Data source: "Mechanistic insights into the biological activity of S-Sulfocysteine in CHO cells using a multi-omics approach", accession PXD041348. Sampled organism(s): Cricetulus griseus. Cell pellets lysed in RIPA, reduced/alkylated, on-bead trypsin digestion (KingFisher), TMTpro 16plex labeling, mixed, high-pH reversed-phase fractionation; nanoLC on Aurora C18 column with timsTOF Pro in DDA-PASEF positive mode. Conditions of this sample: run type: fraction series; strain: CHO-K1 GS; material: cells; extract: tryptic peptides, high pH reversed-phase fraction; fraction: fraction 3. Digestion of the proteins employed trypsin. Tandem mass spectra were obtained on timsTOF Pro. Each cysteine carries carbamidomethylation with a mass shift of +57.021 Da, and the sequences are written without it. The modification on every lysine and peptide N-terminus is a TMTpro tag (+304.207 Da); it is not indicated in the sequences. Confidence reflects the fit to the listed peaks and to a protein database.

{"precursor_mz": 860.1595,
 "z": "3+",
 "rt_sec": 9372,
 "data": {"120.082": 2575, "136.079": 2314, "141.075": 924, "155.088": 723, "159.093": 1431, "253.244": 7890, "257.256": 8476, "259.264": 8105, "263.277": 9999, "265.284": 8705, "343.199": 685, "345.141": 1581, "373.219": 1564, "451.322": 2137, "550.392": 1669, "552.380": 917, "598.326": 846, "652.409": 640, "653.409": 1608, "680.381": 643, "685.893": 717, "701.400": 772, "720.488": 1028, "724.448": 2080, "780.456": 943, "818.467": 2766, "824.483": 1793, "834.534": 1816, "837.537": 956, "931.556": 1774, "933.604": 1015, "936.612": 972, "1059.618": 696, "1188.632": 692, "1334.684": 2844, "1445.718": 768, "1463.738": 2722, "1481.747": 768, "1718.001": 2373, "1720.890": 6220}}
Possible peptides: {"LNTGQIQESIGEAVNGIVK": "90%"}
PTMs: only the fixed ones
Monoisotopic mass: 2577.4623 Da
Error: -2.2 ppm
Matched intensity: 15%
Cleavages seen: 10 of 18
Assigned peaks: 451.322 -> y1; 550.392 -> y2; 720.488 -> y4; 834.534 -> y5; 933.604 -> y6; 652.409 -> y10^2+; 818.467 -> b5; 931.556 -> b6; 1059.618 -> b7; 1188.632 -> b8